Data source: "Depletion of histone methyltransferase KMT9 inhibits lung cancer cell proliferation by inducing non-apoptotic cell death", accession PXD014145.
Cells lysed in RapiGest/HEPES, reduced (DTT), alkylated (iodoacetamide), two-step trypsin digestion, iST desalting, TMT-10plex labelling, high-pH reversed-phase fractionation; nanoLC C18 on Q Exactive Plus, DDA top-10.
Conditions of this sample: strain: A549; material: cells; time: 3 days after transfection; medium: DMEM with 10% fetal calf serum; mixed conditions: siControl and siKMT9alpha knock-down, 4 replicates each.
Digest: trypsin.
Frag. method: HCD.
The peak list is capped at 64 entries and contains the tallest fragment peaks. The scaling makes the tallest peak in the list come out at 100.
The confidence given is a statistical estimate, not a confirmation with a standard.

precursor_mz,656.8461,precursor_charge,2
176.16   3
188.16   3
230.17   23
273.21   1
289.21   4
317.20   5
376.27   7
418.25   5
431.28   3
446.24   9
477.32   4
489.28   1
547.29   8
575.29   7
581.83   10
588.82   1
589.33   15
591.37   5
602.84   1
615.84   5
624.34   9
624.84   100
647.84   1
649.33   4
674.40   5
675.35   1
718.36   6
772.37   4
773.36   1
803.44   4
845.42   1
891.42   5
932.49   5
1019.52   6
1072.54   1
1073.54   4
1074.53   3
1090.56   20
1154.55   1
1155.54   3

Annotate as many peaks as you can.
376.27 y1+ +K(tmt); 477.32 y2+ +T; 591.37 y3+ +N; 317.20 b1+ +(tmt)-S; 446.24 b2+ +E; 575.29 b3+ +E; 674.40 y4-CH4SO+; 803.44 y5-CH4SO+; 932.49 y6-CH4SO+; 772.37 b5-CH4SO+; 289.21 a1+; 418.25 a2+; 547.29 a3+; 624.84 prec-CH4SO++; 647.84 prec-H2O++; 230.17 whole tag

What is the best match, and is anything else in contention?
1. (tmt)-SEEM(ox)NTK(tmt), 0.99

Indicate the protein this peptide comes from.
Liprin-alpha-1 (PPFIA1, Q13136), residues 297 to 303.

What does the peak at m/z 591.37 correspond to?
Peak m/z 591.37 -> y3+: the last 3 residues (NTK), charge 1+.

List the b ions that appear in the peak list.
b1, b2 and b3.